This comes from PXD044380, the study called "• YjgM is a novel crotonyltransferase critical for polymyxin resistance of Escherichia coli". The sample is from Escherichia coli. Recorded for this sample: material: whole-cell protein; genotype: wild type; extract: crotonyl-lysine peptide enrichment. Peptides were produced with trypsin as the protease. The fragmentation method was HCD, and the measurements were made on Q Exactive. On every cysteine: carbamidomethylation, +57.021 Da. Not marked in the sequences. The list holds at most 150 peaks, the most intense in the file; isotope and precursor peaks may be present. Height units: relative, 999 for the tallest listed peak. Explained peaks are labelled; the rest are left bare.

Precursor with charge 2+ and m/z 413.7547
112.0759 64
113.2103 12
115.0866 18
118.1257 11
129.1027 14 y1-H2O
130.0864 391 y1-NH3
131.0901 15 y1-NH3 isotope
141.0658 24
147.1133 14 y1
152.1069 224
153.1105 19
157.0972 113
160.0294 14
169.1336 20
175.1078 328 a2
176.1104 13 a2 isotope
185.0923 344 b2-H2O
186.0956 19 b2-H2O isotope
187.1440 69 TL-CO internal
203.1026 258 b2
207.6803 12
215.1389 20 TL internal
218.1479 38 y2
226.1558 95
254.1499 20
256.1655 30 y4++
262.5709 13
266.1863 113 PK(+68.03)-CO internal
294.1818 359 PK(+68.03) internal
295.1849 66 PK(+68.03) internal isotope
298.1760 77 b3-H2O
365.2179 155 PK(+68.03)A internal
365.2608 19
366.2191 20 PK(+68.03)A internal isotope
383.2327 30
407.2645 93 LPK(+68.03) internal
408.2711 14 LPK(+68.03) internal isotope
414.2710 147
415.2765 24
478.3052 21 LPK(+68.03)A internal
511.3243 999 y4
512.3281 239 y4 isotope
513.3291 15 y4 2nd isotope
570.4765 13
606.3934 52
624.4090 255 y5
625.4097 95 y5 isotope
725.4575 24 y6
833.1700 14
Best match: TTLPK(+68.03)AK [secure]
Formula: C38H67N9O11; Error: -1.4 ppm; Matched intensity: 81%; Cleavages seen: 5 of 6; From protein: Large ribosomal subunit protein bL17 (rplQ, P0AG46); Protein's organism: Escherichia coli; Residues whose order the peaks leave open: P4-K5